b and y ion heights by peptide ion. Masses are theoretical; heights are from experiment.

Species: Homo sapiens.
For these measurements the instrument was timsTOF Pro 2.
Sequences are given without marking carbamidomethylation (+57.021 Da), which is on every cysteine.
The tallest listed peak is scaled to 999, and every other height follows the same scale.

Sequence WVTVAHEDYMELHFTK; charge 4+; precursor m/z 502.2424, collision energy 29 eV
387.2027	222	b3
387.7109	545	y6 2+
395.2289	212	y3
453.2311	373	y7 2+
469.7220	434	b8 2+
532.2878	272	y4
645.3719	232	y5
725.3270	999	y11 2+
760.8456	262	y12 2+
774.4145	585	y6
810.3798	626	y13 2+
860.9036	616	y14 2+
905.4550	222	y7
1068.5183	333	y8

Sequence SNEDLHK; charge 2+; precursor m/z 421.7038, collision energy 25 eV
284.1717	500	y2
397.2558	259	y3
446.1518	413	b4
512.2827	999	y4
641.3253	845	y5
696.2947	211	b6
755.3682	375	y6

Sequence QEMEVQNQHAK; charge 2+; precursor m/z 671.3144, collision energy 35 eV
258.1085	461	b2
355.2088	375	y3
389.1489	96	b3
483.2674	96	y4
518.1915	480	b4
597.3104	480	y5
725.3689	999	y6
824.4373	547	y7
953.4799	720	y8
1084.5204	413	y9
1124.4789	394	b9
1213.5630	221	y10

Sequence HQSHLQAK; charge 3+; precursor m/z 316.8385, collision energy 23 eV
218.1499	876	y2
266.1248	876	b2
298.6794	400	y5 2+
346.2085	799	y3
353.1568	999	b3
366.1828	876	b6 2+
401.7014	630	b7 2+
459.2926	338	y4
490.2157	738	b4
596.3515	492	y5
603.2997	369	b5
731.3583	661	b6

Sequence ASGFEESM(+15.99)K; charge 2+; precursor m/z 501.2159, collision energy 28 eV
294.1482	605	y2
381.1802	670	y3
510.2228	683	y4
621.2515	644	b6
639.2654	999	y5
786.3339	920	y6
843.3553	605	y7
930.3873	513	y8

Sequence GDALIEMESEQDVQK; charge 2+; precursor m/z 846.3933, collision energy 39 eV
244.0928	519	b3
275.1714	173	y2
357.1768	999	b4
374.2398	546	y3
470.2609	653	b5
489.2668	759	y4
599.3035	493	b6
617.3253	559	y5
730.3440	333	b7
746.3679	333	y6
833.4000	706	y7
859.3866	146	b8
962.4425	133	y8
1075.4612	320	b10
1093.4830	346	y9
1222.5256	146	y10
1335.6096	333	y11

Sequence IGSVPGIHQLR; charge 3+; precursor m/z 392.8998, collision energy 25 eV
277.1639	999	y4 2+
288.2030	445	y2
362.2166	415	y6 2+
410.7430	594	y7 2+
416.2616	821	y3
532.3040	455	y10 2+
553.3205	396	y4
666.4045	465	y5
723.4260	752	y6
820.4788	208	y7

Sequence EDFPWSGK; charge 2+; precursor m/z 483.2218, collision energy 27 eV
204.1343	199	y2
245.0768	322	b2
291.1663	376	y3
392.1452	40	b3
477.2456	999	y4
574.2984	879	y5
675.2773	40	b5
721.3668	159	y6
836.3937	83	y7

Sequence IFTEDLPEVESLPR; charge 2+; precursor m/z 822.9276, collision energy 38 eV
385.2558	866	y3
601.3304	843	y5
606.2770	977	b5
700.3988	999	y6
719.3610	799	b6
829.4414	866	y7
926.4942	466	y8
1384.6954	466	y12